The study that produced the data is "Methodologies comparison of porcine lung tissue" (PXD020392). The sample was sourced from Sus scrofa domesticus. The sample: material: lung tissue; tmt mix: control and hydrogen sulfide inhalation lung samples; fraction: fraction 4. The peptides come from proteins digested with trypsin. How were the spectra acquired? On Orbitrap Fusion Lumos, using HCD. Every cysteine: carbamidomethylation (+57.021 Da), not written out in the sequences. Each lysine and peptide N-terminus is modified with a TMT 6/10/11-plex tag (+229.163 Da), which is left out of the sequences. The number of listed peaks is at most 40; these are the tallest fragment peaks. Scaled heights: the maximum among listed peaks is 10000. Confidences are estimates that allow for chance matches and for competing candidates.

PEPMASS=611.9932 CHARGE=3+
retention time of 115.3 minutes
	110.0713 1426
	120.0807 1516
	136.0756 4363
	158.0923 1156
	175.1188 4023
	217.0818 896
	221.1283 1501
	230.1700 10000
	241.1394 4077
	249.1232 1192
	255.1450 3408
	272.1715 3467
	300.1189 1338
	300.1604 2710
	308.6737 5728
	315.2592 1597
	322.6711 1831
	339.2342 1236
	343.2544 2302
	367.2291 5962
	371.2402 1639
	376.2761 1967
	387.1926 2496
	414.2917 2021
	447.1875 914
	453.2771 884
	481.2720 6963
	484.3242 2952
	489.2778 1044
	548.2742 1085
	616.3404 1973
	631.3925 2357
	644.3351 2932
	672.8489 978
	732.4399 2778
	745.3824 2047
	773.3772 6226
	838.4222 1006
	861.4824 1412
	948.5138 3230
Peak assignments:
- 175.1188: y1 +R
- 272.1715: y2 +P
- 371.2402: y3 +V
- 484.3242: y4 +L
- 631.3925: y5 +F
- 732.4399: y6 +T
- 861.4824: y7 +E
- 948.5138: y8 +S
- 367.2291: b1 +H
- 481.2720: b2 +N
- 241.1394: b2²⁺
- 644.3351: b3 +Y
- 322.6711: b3²⁺
- 773.3772: b4 +E
- 387.1926: b4²⁺
- 158.0923: y1-NH3
- 255.1450: y2-NH3
- 339.2342: a1
- 453.2771: a2
- 616.3404: a3
- 745.3824: a4
- 217.0818: int SE
- 221.1283: int TF-CO
- 249.1232: int TF
- 110.0713: Imm-H
- 120.0807: Imm-F
- 136.0756: Imm-Y
- 230.1700: intact tag
First choice: HNYEISETFLVPR
Match confidence: confident, 99%
Formula: C81[13C]4H129N20[15N]O24 | Monoisotopic mass: 1832.9624 Da | Precursor error: -2.5 ppm | Bonds covered: 12 of 12 | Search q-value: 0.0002 | Order not shown by the fragments: none